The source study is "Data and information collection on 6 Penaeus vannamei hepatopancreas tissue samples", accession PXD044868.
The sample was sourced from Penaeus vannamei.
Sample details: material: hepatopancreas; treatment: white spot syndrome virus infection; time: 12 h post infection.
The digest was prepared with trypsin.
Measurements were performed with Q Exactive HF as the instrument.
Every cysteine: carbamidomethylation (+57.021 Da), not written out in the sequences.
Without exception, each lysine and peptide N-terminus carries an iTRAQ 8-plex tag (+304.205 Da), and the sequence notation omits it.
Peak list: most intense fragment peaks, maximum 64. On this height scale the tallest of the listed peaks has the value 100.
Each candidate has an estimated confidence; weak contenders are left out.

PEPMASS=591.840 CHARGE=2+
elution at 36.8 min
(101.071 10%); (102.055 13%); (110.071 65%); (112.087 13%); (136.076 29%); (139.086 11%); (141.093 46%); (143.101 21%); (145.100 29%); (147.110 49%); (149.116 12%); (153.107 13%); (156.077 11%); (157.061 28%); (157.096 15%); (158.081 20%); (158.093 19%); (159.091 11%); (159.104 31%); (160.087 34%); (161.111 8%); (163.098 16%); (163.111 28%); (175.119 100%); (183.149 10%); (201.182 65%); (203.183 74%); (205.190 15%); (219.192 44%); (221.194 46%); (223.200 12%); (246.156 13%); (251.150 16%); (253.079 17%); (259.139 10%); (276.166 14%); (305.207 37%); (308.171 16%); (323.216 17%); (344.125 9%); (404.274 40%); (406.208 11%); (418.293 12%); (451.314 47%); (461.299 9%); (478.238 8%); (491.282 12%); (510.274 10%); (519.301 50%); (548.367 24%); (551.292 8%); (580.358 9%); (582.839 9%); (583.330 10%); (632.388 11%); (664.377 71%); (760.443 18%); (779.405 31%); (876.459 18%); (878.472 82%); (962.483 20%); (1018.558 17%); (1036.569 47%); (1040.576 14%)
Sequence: VDLQFTR, firm
Formula: C46[13C]7H87N14[15N]O15 | Calculated mass: 1181.6711 Da | Species: Penaeus vannamei | Order not shown by the fragments: none
Peak identities:
  175.119 y1
  276.166 y2
  551.292 y4
  664.377 y5
  779.405 y6
  404.274 b1
  519.301 b2
  632.388 b3
  760.443 b4
  158.093 y1-NH3
  259.139 y2-NH3
  406.208 y3-NH3
  582.839 precursor-H2O++
  583.330 precursor-NH3++
  101.071 imm(Q)
  112.087 imm(R-NH3)